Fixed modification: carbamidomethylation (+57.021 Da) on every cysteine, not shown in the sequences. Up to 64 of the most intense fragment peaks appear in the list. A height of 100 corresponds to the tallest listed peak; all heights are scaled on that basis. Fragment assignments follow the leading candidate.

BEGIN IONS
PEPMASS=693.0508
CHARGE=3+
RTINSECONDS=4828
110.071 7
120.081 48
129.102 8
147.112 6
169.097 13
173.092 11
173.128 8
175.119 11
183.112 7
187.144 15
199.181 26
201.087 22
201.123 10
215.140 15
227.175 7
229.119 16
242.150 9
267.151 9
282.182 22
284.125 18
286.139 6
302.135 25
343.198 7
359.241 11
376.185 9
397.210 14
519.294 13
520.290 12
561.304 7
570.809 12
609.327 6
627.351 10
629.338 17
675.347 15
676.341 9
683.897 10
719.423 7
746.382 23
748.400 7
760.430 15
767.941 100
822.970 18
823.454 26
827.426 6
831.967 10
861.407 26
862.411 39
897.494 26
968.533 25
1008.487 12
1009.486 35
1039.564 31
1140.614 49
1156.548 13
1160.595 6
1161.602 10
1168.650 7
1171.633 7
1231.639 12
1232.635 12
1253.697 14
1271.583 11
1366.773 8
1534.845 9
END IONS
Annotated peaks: y1 +R (175.119); y7 (760.430); y8 +H (897.494); y9 +A (968.533); y10 +A (1039.564); y10^2 (520.290); y11 +T (1140.614); y11^2 (570.809); y12 +L (1253.697); y12^2 (627.351); y13 +L (1366.773); y13^2 (683.897); y15^2 +PA (767.941); y16^2 +Q (831.967); b2 +AE (201.087); b3 +T (302.135); y16-H2O^2 (822.970); y16-NH3^2 (823.454); b3-H2O (284.125); b4-H2O (397.210); a2 (173.092); int. PA (169.097); int. LS-CO (173.128); int. LS-H2O (183.112); int. TL-CO (187.144); int. LL-CO (199.181); int. LS (201.123); int. TL (215.140); int. LL (227.175); int. LQ (242.150); int. PAL (282.182); int. TLQ (343.198); H immonium (110.071)
Peptide: AETLQPALLTAAHNAVLSTR
Match probability: 0.99
Other contenders: -
Precursor error: -1.0 ppm | Explained intensity: 59% | From protein: Uncharacterized protein (TGME49_283550, S8F878) | Measured neutral mass: 2076.131 Da
Looks chimeric with: LDFFDANSDLAR (2+), giving b2 (229.119); y3 (359.241); b3 (376.185); y7 (746.382); y8 (861.407)

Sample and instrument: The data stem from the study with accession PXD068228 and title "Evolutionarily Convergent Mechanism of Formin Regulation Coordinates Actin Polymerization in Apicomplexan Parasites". Source organism: Toxoplasma gondii ME49. The enzyme used for digestion was trypsin. Instrument for these spectra: Orbitrap Eclipse.